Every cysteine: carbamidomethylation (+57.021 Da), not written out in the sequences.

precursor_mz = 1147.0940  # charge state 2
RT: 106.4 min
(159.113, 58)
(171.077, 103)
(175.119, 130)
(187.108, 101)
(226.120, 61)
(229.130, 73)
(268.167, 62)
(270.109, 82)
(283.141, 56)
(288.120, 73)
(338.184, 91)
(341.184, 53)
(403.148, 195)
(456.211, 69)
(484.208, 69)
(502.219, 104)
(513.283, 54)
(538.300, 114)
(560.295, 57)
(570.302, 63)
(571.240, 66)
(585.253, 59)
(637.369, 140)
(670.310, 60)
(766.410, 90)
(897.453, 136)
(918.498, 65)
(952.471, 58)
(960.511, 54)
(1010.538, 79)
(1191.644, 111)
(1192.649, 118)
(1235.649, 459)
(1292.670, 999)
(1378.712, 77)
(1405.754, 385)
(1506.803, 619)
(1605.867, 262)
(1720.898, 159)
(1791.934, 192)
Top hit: VSVN[+0.9840]TAN[+0.9840]VTLGPQLMEVTVYR
Match confidence: probable, 95%
PTMs: deamidation on N4 and deamidation on N7
Molecular formula: C100H165N25O34S
Mass error: +2.7 ppm
Intensity explained: 79%
Cleavages seen: 15 of 20
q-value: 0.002
From protein: Transmembrane glycoprotein NMB (GPNMB, Q14956)
Location: 194-214
Taxon: Homo sapiens
Precursor neutral mass: 2292.173 Da
Order not shown by the fragments: V1-S2, V3-T5, P12-Q13, T18-V19
Annotation:
(159.113, 58) [a2]
(171.077, 103) [?]
(175.119, 130) [y1]
(187.108, 101) [b2]
(226.120, 61) [int(PQ)]
(229.130, 73) [?]
(268.167, 62) [b3-18]
(270.109, 82) [int(N[+0.9840]TA-18)]
(283.141, 56) [int(GPQ)]
(288.120, 73) [int(N[+0.9840]TA)]
(338.184, 91) [y2]
(341.184, 53) [?]
(403.148, 195) [int(N[+0.9840]TAN[+0.9840])]
(456.211, 69) [?]
(484.208, 69) [?]
(502.219, 104) [?]
(513.283, 54) [?]
(538.300, 114) [y4]
(560.295, 57) [?]
(570.302, 63) [?]
(571.240, 66) [?]
(585.253, 59) [?]
(637.369, 140) [y5]
(670.310, 60) [b7-18]
(766.410, 90) [y6]
(897.453, 136) [y7]
(918.498, 65) [?]
(952.471, 58) [?]
(960.511, 54) [?]
(1010.538, 79) [y8]
(1191.644, 111) [?]
(1192.649, 118) [?]
(1235.649, 459) [y10]
(1292.670, 999) [y11]
(1378.712, 77) [?]
(1405.754, 385) [y12]
(1506.803, 619) [y13]
(1605.867, 262) [y14]
(1720.898, 159) [y15]
(1791.934, 192) [y16]

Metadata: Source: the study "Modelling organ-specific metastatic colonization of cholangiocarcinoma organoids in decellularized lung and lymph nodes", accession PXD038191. This sample is of Homo sapiens origin. The sample: material: decellularized lung tissue. Enzyme used for proteolysis: trypsin. Setup: Orbitrap Fusion Lumos, HCD.